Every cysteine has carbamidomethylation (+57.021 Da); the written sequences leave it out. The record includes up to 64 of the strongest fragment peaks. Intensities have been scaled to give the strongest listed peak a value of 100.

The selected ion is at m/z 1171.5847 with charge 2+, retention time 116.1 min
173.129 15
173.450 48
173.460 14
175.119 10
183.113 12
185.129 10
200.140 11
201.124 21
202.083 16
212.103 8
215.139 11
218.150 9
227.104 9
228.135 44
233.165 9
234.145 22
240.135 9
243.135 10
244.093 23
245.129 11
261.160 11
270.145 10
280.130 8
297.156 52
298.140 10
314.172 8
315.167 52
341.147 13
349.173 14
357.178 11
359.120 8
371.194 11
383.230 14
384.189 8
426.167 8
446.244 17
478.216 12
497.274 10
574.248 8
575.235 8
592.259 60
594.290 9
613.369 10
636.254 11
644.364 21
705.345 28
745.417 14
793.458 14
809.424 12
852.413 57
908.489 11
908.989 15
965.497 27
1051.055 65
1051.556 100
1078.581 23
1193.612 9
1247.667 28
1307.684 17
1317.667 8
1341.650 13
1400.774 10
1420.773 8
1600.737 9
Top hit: LNSLNSIEDYDIIFINEDSK
Confidence: probable, 90%
Bonds covered: 12 of 19
Source protein: Molybdate ABC transporter substrate-binding protein (HMPREF0397_0574, D5RBI9)
Organism: Fusobacterium nucleatum
Order not fixed by the main ion series: L1-N2, L4-I7, E8-Y10, S19-K20
Fragment matches: 200.140 = a2, 228.135 = b2, 234.145 = y2, 297.156 = b3-H2O, 298.140 = b3-NH3, 315.167 = b3, 349.173 = y3, 357.178 = INE internal, 359.120 = NED internal, 478.216 = y4, 574.248 = y5-H2O, 575.235 = y5-NH3, 592.259 = y5, 705.345 = y6, 852.413 = y7, 965.497 = y8, 1078.581 = y9, 1193.612 = y10, 1600.737 = y13

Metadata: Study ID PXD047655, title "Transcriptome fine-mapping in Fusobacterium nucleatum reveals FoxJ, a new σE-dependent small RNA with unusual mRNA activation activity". Source species: Fusobacterium nucleatum subsp. nucleatum ATCC 23726. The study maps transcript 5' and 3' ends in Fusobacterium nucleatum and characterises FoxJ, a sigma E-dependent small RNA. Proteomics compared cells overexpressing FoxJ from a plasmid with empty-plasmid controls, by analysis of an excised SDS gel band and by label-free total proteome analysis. Conditions of this sample: strain: ATCC 23726; material: cells; genome: NZ_CP028109.1. The peptides come from proteins digested with trypsin. Run on Orbitrap Fusion, fragmented with HCD.